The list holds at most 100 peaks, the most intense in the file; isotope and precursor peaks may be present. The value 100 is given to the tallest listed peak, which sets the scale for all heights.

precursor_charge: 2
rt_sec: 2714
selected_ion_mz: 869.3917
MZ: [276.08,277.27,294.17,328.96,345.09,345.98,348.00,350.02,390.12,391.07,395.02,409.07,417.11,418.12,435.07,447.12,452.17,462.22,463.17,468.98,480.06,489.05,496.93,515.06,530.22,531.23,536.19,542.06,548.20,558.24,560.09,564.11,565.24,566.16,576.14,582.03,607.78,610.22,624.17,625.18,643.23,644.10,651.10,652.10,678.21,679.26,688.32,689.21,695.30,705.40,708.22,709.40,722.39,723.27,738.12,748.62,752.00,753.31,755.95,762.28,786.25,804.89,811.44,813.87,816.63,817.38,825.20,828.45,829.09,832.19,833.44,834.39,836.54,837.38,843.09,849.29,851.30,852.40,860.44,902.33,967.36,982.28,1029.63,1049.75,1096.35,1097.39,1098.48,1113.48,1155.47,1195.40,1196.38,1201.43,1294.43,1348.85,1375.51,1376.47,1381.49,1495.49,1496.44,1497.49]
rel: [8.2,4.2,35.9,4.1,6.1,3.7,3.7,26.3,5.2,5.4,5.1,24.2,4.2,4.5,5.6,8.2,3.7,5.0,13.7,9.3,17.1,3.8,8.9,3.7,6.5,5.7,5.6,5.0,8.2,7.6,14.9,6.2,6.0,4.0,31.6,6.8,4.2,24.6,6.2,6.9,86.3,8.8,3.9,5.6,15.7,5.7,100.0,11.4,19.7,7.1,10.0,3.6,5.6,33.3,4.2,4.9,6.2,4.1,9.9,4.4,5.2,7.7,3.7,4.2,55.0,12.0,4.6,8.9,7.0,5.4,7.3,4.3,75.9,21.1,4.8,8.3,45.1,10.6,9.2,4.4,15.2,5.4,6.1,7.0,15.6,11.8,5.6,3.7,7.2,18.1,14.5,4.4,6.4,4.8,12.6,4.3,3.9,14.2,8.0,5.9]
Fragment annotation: y2 at 276.08, y4 at 536.19, y5 at 651.10, y6 at 708.22, y8 at 967.36, y9 at 1096.35, y10 at 1195.40, y11 at 1294.43, y12 at 1381.49, y14 at 1495.49, b9 at 902.33, y3-NH3 at 390.12, b7-H2O at 624.17, b7-NH3 at 625.18, b8-H2O at 753.31, p-H2O²⁺ at 860.44, y6 iso1 at 709.40, y9 iso1 at 1097.39, y10 iso1 at 1196.38, y14 iso1 at 1496.44
Sequence: IQ[Deamidated]GGSVVEMQGDEMTR
Confidence: 70%
Other candidates: IQGGSVVEMQGDEMTR selected as M+1, 15%
Deamidation and a 13C precursor both add about 1 Da.

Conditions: Proteolysis: trypsin. The method of fragmentation was CID. Expect fragment mass errors of up to 0.5 m/z.